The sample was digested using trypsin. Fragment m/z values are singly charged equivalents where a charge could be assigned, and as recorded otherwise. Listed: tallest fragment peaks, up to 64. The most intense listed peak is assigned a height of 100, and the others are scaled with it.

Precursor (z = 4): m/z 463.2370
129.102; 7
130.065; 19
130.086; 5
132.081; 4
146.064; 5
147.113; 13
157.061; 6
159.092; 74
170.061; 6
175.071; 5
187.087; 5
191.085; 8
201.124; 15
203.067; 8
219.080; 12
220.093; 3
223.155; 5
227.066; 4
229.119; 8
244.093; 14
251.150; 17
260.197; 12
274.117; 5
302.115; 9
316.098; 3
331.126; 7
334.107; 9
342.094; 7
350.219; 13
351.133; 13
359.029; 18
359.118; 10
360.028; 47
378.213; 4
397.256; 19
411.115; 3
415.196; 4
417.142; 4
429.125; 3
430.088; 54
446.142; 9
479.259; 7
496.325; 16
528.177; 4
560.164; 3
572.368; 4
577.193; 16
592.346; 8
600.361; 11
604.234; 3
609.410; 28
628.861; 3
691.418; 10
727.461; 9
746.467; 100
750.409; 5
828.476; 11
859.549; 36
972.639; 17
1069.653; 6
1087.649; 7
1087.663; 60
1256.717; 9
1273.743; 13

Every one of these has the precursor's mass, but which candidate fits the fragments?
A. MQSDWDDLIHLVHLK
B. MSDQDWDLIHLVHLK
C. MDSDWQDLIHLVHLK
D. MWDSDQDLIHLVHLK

Select B (MSDQDWDLIHLVHLK). Matched fragment ions of the b and y series: 9 for A, 13 for B, 10 for C and 9 for D.

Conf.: 99%
Marked peaks: y6 at 746.467; immonium W at 159.092; y9 at 1087.663; y7 at 859.549; y5 at 609.410; y3 at 397.256; y8 at 972.639; internal-IH at 251.150; y4 at 496.325; b5 at 577.193; internal-DL-28 at 201.124; internal-DQ at 244.093; internal-HLV at 350.219; y10 at 1273.743; y1 at 147.113; y2 at 260.197; b2 at 219.080; internal-DQD at 359.118; y10-17 at 1256.717; internal-DW at 302.115; b3 at 334.107; internal-DL at 229.119; a2 at 191.085; internal-SD at 203.067; y1-18 at 129.102; internal-SDQ at 331.126; internal-DLIH at 479.259; y9-18 at 1069.653; y1-17 at 130.086; internal-IH-28 at 223.155; internal-SD-28 at 175.071; internal-DW-28 at 274.117; y12-17(2+) at 750.409; internal-DWD at 417.142; internal-WDL at 415.196; b5-17 at 560.164; y10-17(2+) at 628.861; b3-18 at 316.098